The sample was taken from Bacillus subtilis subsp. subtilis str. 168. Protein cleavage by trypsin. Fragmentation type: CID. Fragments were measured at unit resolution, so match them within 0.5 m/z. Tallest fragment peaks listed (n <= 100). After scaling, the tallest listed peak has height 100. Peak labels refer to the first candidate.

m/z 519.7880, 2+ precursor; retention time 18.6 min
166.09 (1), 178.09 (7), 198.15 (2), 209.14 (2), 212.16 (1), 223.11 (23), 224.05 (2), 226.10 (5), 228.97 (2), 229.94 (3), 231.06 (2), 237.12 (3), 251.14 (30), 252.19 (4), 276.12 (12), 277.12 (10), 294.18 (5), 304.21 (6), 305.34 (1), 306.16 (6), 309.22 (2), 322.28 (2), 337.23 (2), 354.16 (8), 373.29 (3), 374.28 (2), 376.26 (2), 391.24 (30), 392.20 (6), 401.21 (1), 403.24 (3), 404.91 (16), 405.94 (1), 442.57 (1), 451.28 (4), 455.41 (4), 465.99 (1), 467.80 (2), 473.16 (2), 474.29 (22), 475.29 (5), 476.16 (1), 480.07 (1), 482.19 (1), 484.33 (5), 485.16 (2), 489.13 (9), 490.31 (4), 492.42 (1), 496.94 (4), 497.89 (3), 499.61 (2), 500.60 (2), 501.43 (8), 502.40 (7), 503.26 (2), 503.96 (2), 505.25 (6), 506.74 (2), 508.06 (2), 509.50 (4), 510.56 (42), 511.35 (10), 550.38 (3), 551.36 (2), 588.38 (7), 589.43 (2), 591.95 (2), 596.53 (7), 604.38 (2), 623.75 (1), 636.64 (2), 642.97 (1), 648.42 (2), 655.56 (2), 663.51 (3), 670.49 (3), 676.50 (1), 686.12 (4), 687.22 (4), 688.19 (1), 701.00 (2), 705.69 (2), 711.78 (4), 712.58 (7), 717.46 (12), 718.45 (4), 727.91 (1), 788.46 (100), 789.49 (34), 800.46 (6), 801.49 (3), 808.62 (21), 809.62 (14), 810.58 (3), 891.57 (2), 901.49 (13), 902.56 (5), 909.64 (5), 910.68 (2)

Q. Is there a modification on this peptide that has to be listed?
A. The answer is no.

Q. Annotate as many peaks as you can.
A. 376.26 [y3]; 489.13 [y4]; 588.38 [y5]; 717.46 [y6]; 788.46 [y7]; 901.49 [y8]; 251.14 [b2]; 451.28 [b4]; 550.38 [b5]; 276.12 [b5^2]; 663.51 [b6]; 304.21 [b3-18]; 223.11 [a2]; 294.18 [a3]; 510.56 [p-18^2]; 589.43 [y5+i]; 718.45 [y6+i]; 789.49 [y7+i]; 902.56 [y8+i]

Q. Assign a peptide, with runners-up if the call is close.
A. HIAEVLNSR
Match confidence: confident, 99%

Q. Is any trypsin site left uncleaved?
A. No.

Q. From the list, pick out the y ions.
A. y3, y4, y5, y6, y7 and y8.

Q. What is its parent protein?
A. Lactate utilization protein A (lutA, O07020), residues 230 to 238.

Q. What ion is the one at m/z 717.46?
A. The peak at m/z 717.46 belongs to y6, i.e. the last 6 residues (EVLNSR), charge 1+.